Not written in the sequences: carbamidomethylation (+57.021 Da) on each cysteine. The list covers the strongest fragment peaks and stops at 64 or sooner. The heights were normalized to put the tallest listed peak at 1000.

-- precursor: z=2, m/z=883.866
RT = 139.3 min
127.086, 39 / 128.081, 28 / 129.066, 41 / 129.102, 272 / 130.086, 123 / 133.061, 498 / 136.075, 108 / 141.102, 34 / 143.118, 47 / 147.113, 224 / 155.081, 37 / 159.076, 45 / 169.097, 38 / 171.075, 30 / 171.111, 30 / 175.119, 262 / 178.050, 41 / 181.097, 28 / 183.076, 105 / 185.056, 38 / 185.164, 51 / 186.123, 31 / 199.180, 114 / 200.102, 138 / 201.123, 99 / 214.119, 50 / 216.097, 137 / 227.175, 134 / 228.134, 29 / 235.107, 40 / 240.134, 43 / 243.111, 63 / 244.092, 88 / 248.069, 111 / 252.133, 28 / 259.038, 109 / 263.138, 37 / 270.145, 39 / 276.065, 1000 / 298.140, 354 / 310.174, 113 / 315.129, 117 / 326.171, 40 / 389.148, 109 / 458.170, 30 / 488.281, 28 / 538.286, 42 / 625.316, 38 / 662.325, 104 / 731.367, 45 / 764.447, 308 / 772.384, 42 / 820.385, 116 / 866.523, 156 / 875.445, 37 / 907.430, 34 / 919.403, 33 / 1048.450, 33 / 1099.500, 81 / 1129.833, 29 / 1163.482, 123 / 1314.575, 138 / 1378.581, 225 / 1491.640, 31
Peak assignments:
276.07	b2
129.10	y1-H2O
1378.58	y11
147.11	y1
1314.58	y11-CH4SO
130.09	y1-NH3
1163.48	y9
310.17	y2
248.07	a2
389.15	b3
136.08	imm(Y)
538.29	y4
772.38	y6
625.32	y5
1048.45	y8
1491.64	y12
458.17	b4-H2O
Proposed sequence: DCISQDEM[Oxidation]FSDIYK
Assignment confidence: near certain, 99%
Modified residues: oxidation on M8 | Calculated monoisotopic mass: 1765.7175 Da | Explained intensity: 41% | Bond coverage: 9 of 13 | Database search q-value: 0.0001 | Source protein: Tumor protein, translationally-controlled 1 (TPT1, A0A674GUS9) | Residues: 6-19 | Neutral mass: 1765.717 Da

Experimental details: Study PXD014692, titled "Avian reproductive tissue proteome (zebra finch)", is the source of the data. Sample organism: Taeniopygia guttata. Gonads dounced in RIPA buffer, 150 µg protein run on NuPAGE gel, 4 molecular-weight fractions per sample, in-gel trypsin digestion, StageTip desalting; EASY-nLC 1200 C18 215-min gradient, Q Exactive HF Top20 DDA, MaxQuant LFQ. The sample was digested using trypsin. How were the ions fragmented? By HCD.